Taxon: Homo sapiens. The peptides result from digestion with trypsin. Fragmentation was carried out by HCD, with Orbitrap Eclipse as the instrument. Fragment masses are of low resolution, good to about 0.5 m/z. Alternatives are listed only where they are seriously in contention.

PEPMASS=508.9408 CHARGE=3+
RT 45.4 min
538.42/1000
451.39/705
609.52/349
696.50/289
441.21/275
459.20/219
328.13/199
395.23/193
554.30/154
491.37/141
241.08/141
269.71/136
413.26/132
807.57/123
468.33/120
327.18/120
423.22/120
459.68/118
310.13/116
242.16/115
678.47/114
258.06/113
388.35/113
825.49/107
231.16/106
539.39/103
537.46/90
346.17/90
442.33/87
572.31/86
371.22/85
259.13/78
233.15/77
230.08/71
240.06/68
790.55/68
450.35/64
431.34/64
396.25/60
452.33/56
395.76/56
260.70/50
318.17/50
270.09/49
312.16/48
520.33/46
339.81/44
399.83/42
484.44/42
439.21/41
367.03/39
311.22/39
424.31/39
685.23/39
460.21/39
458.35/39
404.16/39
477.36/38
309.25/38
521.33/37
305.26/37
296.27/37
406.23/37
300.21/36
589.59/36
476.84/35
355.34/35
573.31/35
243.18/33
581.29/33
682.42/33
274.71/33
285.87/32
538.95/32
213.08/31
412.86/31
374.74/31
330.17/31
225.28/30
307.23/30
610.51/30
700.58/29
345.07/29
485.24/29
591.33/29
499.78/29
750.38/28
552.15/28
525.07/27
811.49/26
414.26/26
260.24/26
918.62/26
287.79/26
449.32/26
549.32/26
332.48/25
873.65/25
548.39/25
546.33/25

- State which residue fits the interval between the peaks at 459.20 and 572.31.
  The gap comes to 113.11. The residue that fits is leucine or isoleucine (L/I), residue mass 113.08.

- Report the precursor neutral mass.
  Taking the proton mass 1.00728 off the m/z and then multiplying by 3 gives 1523.801 Da.

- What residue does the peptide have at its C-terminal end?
  Lysine (K).

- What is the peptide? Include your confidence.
  EESLIQESASK[TMTpro], probability 99%

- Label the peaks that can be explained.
  y1+ = 451.39, y2+ = 538.42, y2++ = 269.71, y3+ = 609.52, y4+ = 696.50, y5+ = 825.49, y5++ = 413.26, b3+ = 346.17, b4+ = 459.20, b5+ = 572.31, y4-H2O+ = 678.47, y6-H2O++ = 468.33, b2-H2O+ = 241.08, b3-H2O+ = 328.13, b4-H2O+ = 441.21, b5-H2O+ = 554.30, a2+ = 231.16, a3+ = 318.17, b4-H2O+ isotope = 442.33, y1+ isotope = 452.33, b5+ isotope = 573.31, y3+ isotope = 610.51

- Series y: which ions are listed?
  y1, y2, y3, y4 and y5.

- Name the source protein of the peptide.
  Protein bicaudal D homolog 2 (BICD2, Q8TD16), residues 100 to 110.

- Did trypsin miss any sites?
  None.

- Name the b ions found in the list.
  b3, b4 and b5.